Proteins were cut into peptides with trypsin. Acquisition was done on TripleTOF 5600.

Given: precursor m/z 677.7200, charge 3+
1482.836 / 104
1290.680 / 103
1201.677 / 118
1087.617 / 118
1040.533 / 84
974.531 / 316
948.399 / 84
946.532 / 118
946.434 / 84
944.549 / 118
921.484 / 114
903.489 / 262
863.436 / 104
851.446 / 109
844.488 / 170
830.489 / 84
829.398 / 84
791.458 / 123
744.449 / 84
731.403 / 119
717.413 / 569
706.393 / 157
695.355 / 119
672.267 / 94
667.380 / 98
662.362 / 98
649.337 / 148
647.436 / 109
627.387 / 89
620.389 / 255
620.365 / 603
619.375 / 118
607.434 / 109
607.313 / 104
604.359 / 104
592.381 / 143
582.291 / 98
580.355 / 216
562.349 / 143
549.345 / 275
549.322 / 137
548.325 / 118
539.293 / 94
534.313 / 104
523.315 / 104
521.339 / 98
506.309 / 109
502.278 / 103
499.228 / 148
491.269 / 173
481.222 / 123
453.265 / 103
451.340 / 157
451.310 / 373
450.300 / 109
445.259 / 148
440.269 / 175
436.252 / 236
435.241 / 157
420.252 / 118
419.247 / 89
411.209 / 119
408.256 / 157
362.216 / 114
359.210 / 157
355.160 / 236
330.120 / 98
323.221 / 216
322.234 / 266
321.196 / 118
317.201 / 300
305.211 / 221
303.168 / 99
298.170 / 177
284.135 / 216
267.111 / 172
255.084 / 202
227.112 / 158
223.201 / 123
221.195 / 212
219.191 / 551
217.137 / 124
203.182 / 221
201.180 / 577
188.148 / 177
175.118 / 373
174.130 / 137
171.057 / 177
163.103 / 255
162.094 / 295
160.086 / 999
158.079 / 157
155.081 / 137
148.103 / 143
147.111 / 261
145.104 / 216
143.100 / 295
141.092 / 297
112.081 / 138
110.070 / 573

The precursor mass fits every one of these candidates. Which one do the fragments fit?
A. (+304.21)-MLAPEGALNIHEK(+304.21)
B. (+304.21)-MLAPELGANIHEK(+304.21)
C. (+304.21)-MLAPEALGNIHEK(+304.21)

(+304.21)-MLAPEGALNIHEK(+304.21), labeled A. A count of matched b and y ions gives 15 for A, 13 for B and 13 for C.

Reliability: high
Peak identities: 620.365 b3; 110.070 H immonium; 717.413 b4; 451.310 y1; 974.531 b7; 549.345 b2; 903.489 b6; 355.160 APEG internal; 436.252 b1; 305.211 cleaved tag; 580.355 y2; 359.210 y3 2+; 408.256 a1; 706.393 y10 2+; 562.349 y2-H2O; 592.381 a3; 946.532 a7; 944.549 y5; 1087.617 b8; 1201.677 b9; 1482.836 y11; 521.339 a2; 582.291 PEGALN internal; 830.489 y4